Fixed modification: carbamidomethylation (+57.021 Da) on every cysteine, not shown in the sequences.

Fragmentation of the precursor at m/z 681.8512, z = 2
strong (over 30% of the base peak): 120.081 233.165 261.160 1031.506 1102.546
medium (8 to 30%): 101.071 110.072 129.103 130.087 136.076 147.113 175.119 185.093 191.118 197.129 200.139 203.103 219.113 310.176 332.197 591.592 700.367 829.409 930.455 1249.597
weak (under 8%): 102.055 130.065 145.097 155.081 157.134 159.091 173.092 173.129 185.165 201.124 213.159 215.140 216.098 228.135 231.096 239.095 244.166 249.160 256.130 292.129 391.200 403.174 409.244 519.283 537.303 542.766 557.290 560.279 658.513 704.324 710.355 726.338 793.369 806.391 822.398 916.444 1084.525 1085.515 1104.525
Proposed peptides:
  IFATTEYQVYK (99%)
Mass error: +0.8 ppm; Intensity explained: 82%; Cleavages seen: 9 of 10; Protein: Retrotransposon hot spot (RHS) protein, putative (3B10.190, Q584M7); Organism: Trypanosoma brucei
Peak assignments:
147.113: y1
310.176: y2
409.244: y3
537.303: y4
700.367: y5
829.409: y6
930.455: y7
1031.506: y8
1102.546: y9
261.160: b2
332.197: b3
129.103: y1-H2O
130.087: y1-NH3
1084.525: y9-H2O
1085.515: y9-NH3
542.766: y9-H2O++
233.165: a2
145.097: AT-CO internal
155.081: AT-H2O internal
173.092: AT internal
185.093: TT-H2O internal
191.118: FA-CO internal
200.139: QV-CO internal
203.103: TT internal
219.113: FA internal
228.135: QV internal
231.096: TE internal
292.129: YQ internal
391.200: YQV internal
101.071: immonium Q
102.055: immonium E
120.081: immonium F
136.076: immonium Y

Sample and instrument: Species sampled: Trypanosoma brucei. The sample: material: cells; time: bloodstream form. Proteins were cut into peptides with trypsin. Data acquired on Q Exactive. Note that fragments of known charge are reported as if singly charged.